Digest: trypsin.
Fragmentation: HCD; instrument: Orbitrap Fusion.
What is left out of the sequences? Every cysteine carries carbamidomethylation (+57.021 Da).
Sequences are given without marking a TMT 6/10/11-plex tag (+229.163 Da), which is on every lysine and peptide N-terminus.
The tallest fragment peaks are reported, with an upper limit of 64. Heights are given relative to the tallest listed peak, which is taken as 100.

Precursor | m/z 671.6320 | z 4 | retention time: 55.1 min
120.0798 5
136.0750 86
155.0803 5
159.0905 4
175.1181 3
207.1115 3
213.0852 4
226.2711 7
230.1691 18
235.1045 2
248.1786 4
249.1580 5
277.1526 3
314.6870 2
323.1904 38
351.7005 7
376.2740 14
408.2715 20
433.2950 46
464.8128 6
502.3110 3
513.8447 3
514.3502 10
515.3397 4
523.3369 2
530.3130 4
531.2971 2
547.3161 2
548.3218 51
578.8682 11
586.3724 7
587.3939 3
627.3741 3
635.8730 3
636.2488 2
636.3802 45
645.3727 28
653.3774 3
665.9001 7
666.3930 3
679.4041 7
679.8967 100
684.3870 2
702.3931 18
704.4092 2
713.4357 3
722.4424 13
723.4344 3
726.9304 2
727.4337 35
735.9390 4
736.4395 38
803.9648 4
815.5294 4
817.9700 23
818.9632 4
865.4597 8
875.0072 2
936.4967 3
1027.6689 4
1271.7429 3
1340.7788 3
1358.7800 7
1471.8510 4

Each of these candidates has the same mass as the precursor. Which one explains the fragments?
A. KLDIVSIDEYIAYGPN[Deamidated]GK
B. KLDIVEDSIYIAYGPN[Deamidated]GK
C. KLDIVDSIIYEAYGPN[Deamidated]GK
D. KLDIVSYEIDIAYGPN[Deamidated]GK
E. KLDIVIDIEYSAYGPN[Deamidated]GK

Candidate B: KLDIVEDSIYIAYGPN[Deamidated]GK.

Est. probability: 99%
Labelled peaks:
679.8967  b(8)²⁺
136.0750  immonium Y
548.3218  y(3)
433.2950  y(2)
636.3802  b(7)²⁺
323.1904  y(4)²⁺
736.4395  b(9)²⁺
727.4337  b(9)-H2O²⁺
645.3727  y(4)
817.9700  b(10)²⁺
408.2715  b(3)²⁺
230.1691  whole tag
702.3931  y(5)
376.2740  y(1)
578.8682  b(6)²⁺
514.3502  b(5)²⁺
865.4597  y(6)
351.7005  y(5)²⁺
1358.7800  b(8)
464.8128  b(4)²⁺
249.1580  internal IY-CO
155.0803  internal GP
530.3130  y(3)-H2O
815.5294  b(3)
213.0852  internal PN[Deamidated]
207.1115  internal AY-CO
1340.7788  b(8)-H2O
277.1526  internal IY
936.4967  y(7)
627.3741  b(7)-H2O²⁺
531.2971  y(3)-NH3
235.1045  internal AY